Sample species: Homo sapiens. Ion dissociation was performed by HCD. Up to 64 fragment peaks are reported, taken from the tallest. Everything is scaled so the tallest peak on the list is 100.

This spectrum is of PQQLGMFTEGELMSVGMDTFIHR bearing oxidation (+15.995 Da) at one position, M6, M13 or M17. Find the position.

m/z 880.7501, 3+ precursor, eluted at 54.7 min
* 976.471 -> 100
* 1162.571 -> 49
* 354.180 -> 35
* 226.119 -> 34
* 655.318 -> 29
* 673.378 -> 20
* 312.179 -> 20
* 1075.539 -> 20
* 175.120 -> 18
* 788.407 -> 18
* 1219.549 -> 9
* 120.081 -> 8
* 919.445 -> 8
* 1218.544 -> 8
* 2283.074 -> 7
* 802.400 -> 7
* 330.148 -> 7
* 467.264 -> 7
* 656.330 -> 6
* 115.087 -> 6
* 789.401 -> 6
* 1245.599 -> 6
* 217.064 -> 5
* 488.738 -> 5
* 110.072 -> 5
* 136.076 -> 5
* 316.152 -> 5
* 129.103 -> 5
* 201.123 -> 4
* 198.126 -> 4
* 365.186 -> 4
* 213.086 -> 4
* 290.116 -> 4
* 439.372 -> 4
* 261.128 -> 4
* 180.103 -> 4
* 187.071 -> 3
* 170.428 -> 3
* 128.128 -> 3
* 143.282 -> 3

Evidence: y8 at 976.471, y9 at 1075.539 and y10 at 1162.571. Fits M13. Does not fit M17. The observation of b6 at 655.318, b7 at 802.400 and b11 at 1218.544 is consistent with M13 and inconsistent with M6. The site is M13, that is, PQQLGMFTEGELM(ox)SVGMDTFIHR.

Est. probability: 0.98
Annotation: 110.07 [imm(H)] | 120.08 [imm(F)] | 175.12 [y1] | 187.07 [internal EG] | 198.13 [a2] | 226.12 [b2] | 261.13 [internal LM(ox)] | 312.18 [y2] | 354.18 [b3] | 467.26 [b4] | 488.74 [y8^2+] | 655.32 [b6] | 673.38 [y5] | 788.41 [y6] | 802.40 [b7] | 919.45 [y7] | 976.47 [y8] | 1075.54 [y9] | 1162.57 [y10] | 1218.54 [b11] | 1219.55 [b11 isotope]